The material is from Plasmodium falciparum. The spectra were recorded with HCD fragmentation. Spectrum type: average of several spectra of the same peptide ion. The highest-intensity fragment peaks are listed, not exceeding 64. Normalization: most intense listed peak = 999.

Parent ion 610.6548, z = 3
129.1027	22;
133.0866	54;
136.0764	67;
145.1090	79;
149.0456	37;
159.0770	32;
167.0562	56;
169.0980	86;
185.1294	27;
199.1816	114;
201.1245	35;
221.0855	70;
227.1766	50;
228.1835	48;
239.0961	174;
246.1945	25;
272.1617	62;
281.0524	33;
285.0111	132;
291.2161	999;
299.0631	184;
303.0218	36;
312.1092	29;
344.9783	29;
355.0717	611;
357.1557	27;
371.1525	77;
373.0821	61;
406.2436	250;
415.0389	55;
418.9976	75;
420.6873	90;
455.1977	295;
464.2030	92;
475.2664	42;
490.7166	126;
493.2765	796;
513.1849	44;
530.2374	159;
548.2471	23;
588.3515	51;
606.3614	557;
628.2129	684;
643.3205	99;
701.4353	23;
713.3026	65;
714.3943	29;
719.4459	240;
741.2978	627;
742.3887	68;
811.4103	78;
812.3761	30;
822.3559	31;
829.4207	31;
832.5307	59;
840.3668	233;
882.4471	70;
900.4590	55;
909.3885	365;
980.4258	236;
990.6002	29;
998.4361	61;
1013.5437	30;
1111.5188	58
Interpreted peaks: 291.2161 y1 +K[iTRAQ4plex]; 406.2436 y2 +D; 493.2765 y3 +S; 606.3614 y4 +L; 719.4459 y5 +L; 832.5307 y6 +L; 990.6002 y8 +SA; 513.1849 b3 +[iTRAQ4plex]-SS[Phospho]N; 628.2129 b4 +D; 741.2978 b5 +L; 840.3668 b6 +V; 998.4361 b8 +SA; 1111.5188 b9 +L; 475.2664 y3-H2O; 588.3515 y4-H2O; 701.4353 y5-H2O; 530.2374 b4-H3PO4; 643.3205 b5-H3PO4; 742.3887 b6-H3PO4; 822.3559 b6-H2O; 829.4207 b7-H3PO4; 909.3885 b7-H2O; 900.4590 b8-H3PO4; 980.4258 b8-H2O; 1013.5437 b9-H3PO4; 713.3026 a5; 812.3761 a6; 159.0770 int. SA; 185.1294 int. AL; 199.1816 int. LL-CO; 201.1245 int. LS; 227.1766 int. LL; 272.1617 int. SAL; 145.1090 intact tag
Possible sequences:
* [iTRAQ4plex]-SS[Phospho]NDLVSALLLSDK[iTRAQ4plex] (confidence 50%)
* [iTRAQ4plex]-S[Phospho]SNDLVSALLLSDK[iTRAQ4plex] (confidence 45%)